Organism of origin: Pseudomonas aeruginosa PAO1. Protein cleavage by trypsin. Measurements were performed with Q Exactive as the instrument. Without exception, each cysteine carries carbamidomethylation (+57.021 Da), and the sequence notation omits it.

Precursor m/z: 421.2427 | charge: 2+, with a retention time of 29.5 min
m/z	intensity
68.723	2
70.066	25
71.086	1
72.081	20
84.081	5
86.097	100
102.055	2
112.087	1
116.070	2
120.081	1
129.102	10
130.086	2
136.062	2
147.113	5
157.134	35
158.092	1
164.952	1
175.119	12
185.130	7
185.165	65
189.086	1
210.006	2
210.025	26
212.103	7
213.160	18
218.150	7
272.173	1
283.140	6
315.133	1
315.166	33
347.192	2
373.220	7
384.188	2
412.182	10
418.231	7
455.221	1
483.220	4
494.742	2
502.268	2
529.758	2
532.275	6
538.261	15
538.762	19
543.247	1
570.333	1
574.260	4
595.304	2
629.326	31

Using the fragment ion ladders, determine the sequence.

Precursor m/z 421.2427 at 2+ works out to 840.471 Da neutral mass.

y ions, from the C-terminus, starting at water plus a proton (19.018):
y1 147.113: +128.095 = K
y2 218.150: +71.037 = A
y3 347.192: +129.042 = E
y4 418.231: +71.039 = A
y5 532.275: +114.044 = N
y6 629.326: +97.051 = P
Interval from the last y ion to the full peptide (MH+): 212.15 = possibly L/I + V

Result: <gap 212.15>PNAEAK, incomplete where a mass is shown.

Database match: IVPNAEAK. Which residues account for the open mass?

IV accounts for the 212.15 gap (calc. 212.152).
Total: 840.471 Da calculated, 840.471 Da from the precursor.

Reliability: firm
Assigned peaks:
- 70.066: immonium P
- 72.081: immonium V
- 84.081: immonium K-NH3
- 86.097: immonium L/I
- 102.055: immonium E
- 129.102: y1-H2O
- 130.086: y1-NH3
- 147.113: y1
- 185.165: a2
- 212.103: internal PN
- 213.160: b2
- 218.150: y2
- 283.140: internal PNA
- 315.133: internal NAE
- 315.166: y6(2+)
- 347.192: y3
- 412.182: internal PNAE
- 418.231: y4
- 483.220: internal PNAEA
- 532.275: y5
- 629.326: y6